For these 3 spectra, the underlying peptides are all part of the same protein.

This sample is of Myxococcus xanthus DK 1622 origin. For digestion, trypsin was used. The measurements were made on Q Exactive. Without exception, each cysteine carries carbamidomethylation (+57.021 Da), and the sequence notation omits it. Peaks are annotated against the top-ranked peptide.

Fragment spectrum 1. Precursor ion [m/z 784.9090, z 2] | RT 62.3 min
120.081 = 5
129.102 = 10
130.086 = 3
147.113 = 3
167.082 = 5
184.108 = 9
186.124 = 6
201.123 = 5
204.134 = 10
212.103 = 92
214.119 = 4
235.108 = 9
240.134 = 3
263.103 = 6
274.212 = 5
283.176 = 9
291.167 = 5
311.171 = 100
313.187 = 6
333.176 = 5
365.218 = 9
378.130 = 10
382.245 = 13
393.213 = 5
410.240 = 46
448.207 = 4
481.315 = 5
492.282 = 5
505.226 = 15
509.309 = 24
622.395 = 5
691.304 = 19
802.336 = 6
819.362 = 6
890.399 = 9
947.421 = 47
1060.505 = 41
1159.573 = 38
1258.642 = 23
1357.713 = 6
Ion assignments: 147.113 -> y1 +K, 204.134 -> y2 +G, 333.176 -> y3 +E, 448.207 -> y4 +D, 505.226 -> y5 +G, 691.304 -> y6 +W, 819.362 -> y7 +Q, 890.399 -> y8 +A, 947.421 -> y9 +G, 1060.505 -> y10 +I, 1159.573 -> y11 +V, 1258.642 -> y12 +V, 1357.713 -> y13 +V, 212.103 -> b2 +PN, 311.171 -> b3 +V, 410.240 -> b4 +V, 509.309 -> b5 +V, 622.395 -> b6 +I, 129.102 -> y1-H2O, 130.086 -> y1-NH3, 186.124 -> y2-H2O, 802.336 -> y7-NH3, 393.213 -> b4-NH3, 492.282 -> b5-NH3, 184.108 -> a2, 283.176 -> a3, 382.245 -> a4, 481.315 -> a5, 214.119 -> int. NV, 313.187 -> int. NVV
Top candidate: PNVVVIGAQWGDEGK
Conf.: 0.99
Other candidates: none

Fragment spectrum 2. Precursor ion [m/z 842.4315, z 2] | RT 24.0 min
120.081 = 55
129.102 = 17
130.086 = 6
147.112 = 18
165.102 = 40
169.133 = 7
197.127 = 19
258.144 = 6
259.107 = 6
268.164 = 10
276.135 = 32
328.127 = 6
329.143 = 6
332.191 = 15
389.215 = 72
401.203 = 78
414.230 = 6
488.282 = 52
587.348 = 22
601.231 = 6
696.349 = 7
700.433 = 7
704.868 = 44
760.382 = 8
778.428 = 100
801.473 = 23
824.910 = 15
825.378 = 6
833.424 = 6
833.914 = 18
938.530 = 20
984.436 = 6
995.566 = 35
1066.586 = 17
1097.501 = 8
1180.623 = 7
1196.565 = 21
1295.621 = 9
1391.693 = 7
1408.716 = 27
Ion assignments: 147.112 -> y1 +K, 332.191 -> y3 +GQ, 389.215 -> y4 +G, 488.282 -> y5 +V, 587.348 -> y6 +V, 700.433 -> y7 +L, 801.473 -> y8 +T, 938.530 -> y9 +H, 995.566 -> y10 +G, 1066.586 -> y11 +A, 1180.623 -> y12 +N, 1408.716 -> y15 +GGN, 704.868 -> y15 2+, 276.135 -> b2 +FQ, 984.436 -> b10, 1097.501 -> b11 +L, 1196.565 -> b12 +V, 1295.621 -> b13 +V, 129.102 -> y1-H2O, 130.086 -> y1-NH3, 258.144 -> y2-NH3, 259.107 -> b2-NH3, 601.231 -> b6-NH3, 1391.693 -> b15-H2O, 696.349 -> b15-H2O 2+, 760.382 -> b16-H2O 2+, 833.424 -> parent-H2O 2+, 833.914 -> parent-NH3 2+, 120.081 -> immonium F
Top candidate: FQGGNNAGHTLVVGGQK
Conf.: 0.99
Other candidates: none

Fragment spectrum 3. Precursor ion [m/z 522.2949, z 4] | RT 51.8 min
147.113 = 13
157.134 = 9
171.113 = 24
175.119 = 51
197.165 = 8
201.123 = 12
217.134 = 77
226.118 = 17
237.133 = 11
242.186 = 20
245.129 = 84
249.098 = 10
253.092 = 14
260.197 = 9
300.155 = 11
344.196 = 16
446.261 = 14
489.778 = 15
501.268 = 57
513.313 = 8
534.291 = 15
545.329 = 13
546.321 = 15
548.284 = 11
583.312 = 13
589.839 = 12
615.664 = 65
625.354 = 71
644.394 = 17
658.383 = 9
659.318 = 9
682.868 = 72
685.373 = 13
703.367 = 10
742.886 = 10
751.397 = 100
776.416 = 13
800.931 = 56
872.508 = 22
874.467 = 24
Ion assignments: 175.119 -> y1 +R, 489.778 -> y8 2+, 546.321 -> y9 2+ +L, 589.839 -> y10 2+ +S, 625.354 -> y11 2+ +A, 682.868 -> y12 2+ +D, 751.397 -> y13 2+ +H, 501.268 -> y13 3+, 800.931 -> y14 2+ +V, 534.291 -> y14 3+, 874.467 -> y15 2+ +F, 583.312 -> y15 3+, 615.664 -> y16 3+ +P, 242.186 -> b2 +LK, 685.373 -> y6-NH3, 742.886 -> y13-NH3 2+, 201.123 -> int. SL, 217.134 -> int. PF-CO, 237.133 -> int. VH, 245.129 -> int. PF, 253.092 -> int. HD, 344.196 -> int. PFV
Top candidate: LKPFVHDASLYLSGQVRR
Conf.: 0.99
Other candidates: none

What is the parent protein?
Adenylosuccinate synthetase (purA, Q1D936).

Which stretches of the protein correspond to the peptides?
PNVVVIGAQWGDEGK (2-16), FQGGNNAGHTLVVGGQK (33-49), LKPFVHDASLYLSGQVRR (203-220).

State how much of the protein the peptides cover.
50 out of 436 residues (11%).